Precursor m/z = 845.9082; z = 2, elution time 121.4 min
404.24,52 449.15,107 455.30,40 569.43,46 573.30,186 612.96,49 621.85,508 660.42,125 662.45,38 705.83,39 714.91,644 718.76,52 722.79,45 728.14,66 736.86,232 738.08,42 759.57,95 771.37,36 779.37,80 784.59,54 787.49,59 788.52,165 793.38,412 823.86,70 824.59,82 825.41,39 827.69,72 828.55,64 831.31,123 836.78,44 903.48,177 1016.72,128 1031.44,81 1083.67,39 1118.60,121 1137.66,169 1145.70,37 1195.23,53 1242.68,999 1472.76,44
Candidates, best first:
#1 DFWPELDQSPTRIS [0.99]
Modifications: none
Precursor error: +1.2 ppm
Intensity explained: 73%
Protein's organism: Bacillus subtilis
Neutral mass: 1689.802 Da
Fragment assignments: 449.15 b3, 573.30 y5, 612.96 y11-18^2, 621.85 y11^2, 660.42 y6, 714.91 y12^2, 736.86 b12^2, 788.52 y7 or b6, 793.38 b13^2, 903.48 y8 or b7, 1016.72 y9, 1031.44 b8, 1118.60 b9, 1145.70 y10, 1242.68 y11, 1472.76 b12

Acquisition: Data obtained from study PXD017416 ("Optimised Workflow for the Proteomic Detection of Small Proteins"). The biological source of the sample is Bacillus subtilis subsp. subtilis str. 168. Recorded for this sample: strain: 168 trp+; material: cells; extract: Lys-C digest; method: LTQ Orbitrap Elite, CID. Fragmentation type: CID. Fragment m/z values are accurate only to about 0.5.